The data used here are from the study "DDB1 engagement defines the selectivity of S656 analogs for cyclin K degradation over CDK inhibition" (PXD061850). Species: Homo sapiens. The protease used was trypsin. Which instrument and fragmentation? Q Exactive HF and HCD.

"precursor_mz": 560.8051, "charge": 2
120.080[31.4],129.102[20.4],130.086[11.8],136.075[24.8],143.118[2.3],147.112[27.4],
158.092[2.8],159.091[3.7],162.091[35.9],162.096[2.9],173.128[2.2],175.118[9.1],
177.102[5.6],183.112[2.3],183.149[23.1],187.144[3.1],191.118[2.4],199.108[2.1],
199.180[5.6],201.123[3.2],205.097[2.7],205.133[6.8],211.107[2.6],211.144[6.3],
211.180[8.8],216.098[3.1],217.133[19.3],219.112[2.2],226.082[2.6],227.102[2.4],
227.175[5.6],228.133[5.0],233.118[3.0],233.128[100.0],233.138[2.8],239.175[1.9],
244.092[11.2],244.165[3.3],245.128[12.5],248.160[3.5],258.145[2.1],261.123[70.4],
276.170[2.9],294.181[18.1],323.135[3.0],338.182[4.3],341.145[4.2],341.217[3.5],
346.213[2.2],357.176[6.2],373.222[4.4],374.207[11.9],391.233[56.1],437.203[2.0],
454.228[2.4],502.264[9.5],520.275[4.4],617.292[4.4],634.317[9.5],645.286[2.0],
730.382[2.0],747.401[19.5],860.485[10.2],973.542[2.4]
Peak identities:
m/z 120.080: imm. F
m/z 129.102: y1-H2O
m/z 130.086: y1-NH3
m/z 136.075: imm. Y
m/z 147.112: y1
m/z 162.091: a1
m/z 199.108: EP-CO internal
m/z 199.180: IL-CO internal
m/z 216.098: NE-CO internal
m/z 217.133: PF-CO internal
m/z 226.082: NE-H2O internal
m/z 227.102: EP internal
m/z 227.175: IL internal
m/z 228.133: LN internal
m/z 233.128: a2
m/z 244.092: NE internal
m/z 245.128: PF internal
m/z 261.123: b2
m/z 276.170: y2-H2O
m/z 294.181: y2
m/z 323.135: NEP-H2O internal
m/z 341.145: NEP internal
m/z 341.217: ILN internal
m/z 346.213: a3
m/z 357.176: LNE internal
m/z 373.222: y3-H2O
m/z 374.207: b3
m/z 391.233: y3
m/z 454.228: LNEP internal
m/z 502.264: y4-H2O
m/z 520.275: y4
m/z 617.292: y5-NH3
m/z 634.317: y5
m/z 730.382: b6
m/z 747.401: y6
m/z 860.485: y7
Best candidate: (+26)-YAILNEPFK
Confidence: very likely, 85%
Modifications: an acetaldehyde adduct on the N-terminus
Calculated monoisotopic mass: 1119.5964 Da
Error: -0.7 ppm
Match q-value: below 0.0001
Source protein: Chromodomain-helicase-DNA-binding protein 4 (CHD4, Q14839)
Neutral mass: 1119.596 Da